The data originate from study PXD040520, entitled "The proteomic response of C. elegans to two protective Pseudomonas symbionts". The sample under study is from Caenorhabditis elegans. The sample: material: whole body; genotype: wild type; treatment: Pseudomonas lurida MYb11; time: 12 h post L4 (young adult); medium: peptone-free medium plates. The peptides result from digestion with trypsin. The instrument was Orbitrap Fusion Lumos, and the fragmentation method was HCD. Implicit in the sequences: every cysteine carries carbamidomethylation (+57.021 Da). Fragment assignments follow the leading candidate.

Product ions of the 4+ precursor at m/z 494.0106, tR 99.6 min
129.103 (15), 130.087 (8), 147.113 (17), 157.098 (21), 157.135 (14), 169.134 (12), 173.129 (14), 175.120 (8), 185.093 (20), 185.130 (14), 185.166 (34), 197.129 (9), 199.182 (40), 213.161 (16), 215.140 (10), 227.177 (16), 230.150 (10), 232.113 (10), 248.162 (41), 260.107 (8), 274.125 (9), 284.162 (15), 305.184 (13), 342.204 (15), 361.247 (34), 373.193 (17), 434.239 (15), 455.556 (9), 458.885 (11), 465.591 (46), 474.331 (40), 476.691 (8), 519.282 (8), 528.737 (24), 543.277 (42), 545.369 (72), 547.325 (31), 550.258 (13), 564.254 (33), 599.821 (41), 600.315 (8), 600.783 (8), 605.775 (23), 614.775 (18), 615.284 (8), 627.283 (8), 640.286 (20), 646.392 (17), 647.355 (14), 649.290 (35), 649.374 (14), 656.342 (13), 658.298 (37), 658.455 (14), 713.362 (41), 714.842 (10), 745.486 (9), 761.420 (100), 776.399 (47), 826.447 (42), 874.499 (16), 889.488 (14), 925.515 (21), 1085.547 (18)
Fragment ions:
ion	m/z
y1	147.113
y2	248.162
y3	361.247
y4	474.331
y5	545.369
y6	658.455
y7	745.486
b9²⁺	528.737
b10²⁺	564.254
b11²⁺	614.775
b12²⁺	658.298
b13²⁺	714.842
y1-H2O	129.103
y1-NH3	130.087
y2-H2O	230.150
b11-H2O²⁺	605.775
b12-H2O²⁺	649.290
Possible peptides:
* KDDEPERDAATSLAIITK [99%]
Elemental formula: C83H141N23O32
Calculated monoisotopic mass: 1972.0113 Da
Precursor mass error: +1.0 ppm
Backbone bonds with an ion: 9 of 17
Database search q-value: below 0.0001
Protein: DAF-16/FOXO Controlled, germline Tumor affecting (dct-16, Q9XX57)
Location: 35-52
Protein's organism: Caenorhabditis elegans
Order taken from the database: K1-A9
Probable second peptide in the scan: SPVICVLGHVDTGK (3+), giving b2 185.093, b3 284.162, y3 305.184, y5 519.282, y6 656.342, y7 713.362, y8 826.447, y9 925.515, y10 1085.547